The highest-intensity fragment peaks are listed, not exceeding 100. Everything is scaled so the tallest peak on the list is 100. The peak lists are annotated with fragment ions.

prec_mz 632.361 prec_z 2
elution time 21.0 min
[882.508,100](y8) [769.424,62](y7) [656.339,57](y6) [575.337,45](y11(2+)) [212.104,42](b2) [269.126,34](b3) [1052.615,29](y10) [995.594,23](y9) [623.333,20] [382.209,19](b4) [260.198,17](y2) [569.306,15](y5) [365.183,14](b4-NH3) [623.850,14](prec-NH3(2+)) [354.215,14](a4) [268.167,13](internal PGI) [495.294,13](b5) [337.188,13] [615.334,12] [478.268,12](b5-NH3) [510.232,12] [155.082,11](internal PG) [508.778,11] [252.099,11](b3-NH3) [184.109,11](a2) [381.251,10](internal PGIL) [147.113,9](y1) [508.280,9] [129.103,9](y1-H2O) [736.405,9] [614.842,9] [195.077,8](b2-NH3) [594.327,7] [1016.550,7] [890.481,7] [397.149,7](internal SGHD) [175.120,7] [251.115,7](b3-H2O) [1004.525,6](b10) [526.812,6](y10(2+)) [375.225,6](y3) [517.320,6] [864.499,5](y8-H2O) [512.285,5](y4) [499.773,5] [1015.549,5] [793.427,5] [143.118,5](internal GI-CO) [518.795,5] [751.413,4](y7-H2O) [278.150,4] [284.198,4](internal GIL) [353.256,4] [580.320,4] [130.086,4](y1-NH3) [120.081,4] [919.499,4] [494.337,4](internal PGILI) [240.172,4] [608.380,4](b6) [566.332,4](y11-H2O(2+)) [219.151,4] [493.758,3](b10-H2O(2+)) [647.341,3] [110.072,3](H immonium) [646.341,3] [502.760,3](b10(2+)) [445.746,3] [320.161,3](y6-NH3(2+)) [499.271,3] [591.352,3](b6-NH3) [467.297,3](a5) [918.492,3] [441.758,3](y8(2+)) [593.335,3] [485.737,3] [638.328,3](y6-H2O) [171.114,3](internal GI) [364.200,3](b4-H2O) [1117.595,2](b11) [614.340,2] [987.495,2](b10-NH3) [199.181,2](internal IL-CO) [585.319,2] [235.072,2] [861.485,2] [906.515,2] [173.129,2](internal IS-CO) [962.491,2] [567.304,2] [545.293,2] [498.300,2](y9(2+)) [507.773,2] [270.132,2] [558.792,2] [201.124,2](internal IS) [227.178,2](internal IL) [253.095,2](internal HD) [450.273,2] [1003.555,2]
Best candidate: NPGILISGHDLK (0.99)
Mods: none; Backbone bonds with an ion: 11 of 11; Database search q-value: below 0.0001; Neutral mass: 1262.707 Da

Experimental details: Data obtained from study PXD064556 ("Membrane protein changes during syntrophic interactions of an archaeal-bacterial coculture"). The study covers Nitratidesulfovibrio vulgaris str. Hildenborough and Methanococcus maripaludis S2. Recorded for this sample: material: whole cells; medium: CCMA medium, anaerobic, 37 °C; time: stationary phase. Digestion was done with trypsin. Instrument used: Orbitrap Exploris 480. Fragmentation used: HCD.